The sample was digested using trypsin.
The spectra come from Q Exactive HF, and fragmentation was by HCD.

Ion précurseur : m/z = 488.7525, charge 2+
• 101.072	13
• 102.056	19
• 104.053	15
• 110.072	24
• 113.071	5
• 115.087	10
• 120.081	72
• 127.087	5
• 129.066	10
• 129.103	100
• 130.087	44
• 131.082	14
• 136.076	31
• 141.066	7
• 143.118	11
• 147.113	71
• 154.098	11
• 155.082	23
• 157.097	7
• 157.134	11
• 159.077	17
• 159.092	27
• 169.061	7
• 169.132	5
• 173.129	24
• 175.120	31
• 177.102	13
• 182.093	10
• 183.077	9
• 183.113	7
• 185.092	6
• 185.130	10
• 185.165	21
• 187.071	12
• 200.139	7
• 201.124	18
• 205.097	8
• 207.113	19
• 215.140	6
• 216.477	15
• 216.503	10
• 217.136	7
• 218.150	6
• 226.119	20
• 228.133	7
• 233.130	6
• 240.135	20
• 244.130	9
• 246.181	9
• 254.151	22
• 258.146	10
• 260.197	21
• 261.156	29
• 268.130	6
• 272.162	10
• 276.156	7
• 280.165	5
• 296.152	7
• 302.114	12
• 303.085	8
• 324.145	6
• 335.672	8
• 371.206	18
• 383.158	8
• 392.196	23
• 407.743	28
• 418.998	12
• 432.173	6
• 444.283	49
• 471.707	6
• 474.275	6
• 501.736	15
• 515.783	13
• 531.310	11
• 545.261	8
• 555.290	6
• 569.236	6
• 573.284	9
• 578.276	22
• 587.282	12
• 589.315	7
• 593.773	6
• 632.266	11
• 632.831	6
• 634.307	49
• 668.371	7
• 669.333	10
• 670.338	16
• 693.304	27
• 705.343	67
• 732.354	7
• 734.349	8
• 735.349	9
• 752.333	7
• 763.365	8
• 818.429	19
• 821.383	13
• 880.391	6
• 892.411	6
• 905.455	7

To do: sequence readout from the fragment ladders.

Precursor m/z 488.7525, charge 2+, neutral mass 975.490 Da.

y series from the C-terminal end, starting value H2O + H+ (19.018):
y1 147.113: +128.095 = K
y2 246.181: +99.068 = V
y4 474.275: +228.094 = a gap that could be D + L/I, or E + V, or M + P, or N + N
y 634.307: +160.032 = a mass that would fit C(+57.02)
y 705.343: +71.036 = A
y 818.429: +113.086 = L/I
y 905.455: +87.026 = S
Last y ion to whole peptide (MH+): 71.04 = A

Reading from the N-terminal end, the b series starts at a proton (1.007):
b2 159.077: +158.070 = a gap that could be A + S, or G + T
b3 272.162: +113.085 = L/I

That gives ASLA{160.032}{228.094}VK; these steps do not settle the rest. Read L as L or I.

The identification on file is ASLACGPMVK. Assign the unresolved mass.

160.032 = CG (calculated 160.031)
228.094 = PM (calculated 228.093)
The whole peptide comes to 975.488 Da, against 975.490 measured.

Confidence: 99%
Identified fragments: M immonium = 104.053; y1-H2O = 129.103; y1-NH3 = 130.087; a2 = 131.082; b2-H2O = 141.066; y1 = 147.113; b2 = 159.077; y2 = 246.181; b3-H2O = 254.151; b3 = 272.162; y4 = 474.275; y6 = 634.307; y7 = 705.343; y8 = 818.429; y9 = 905.455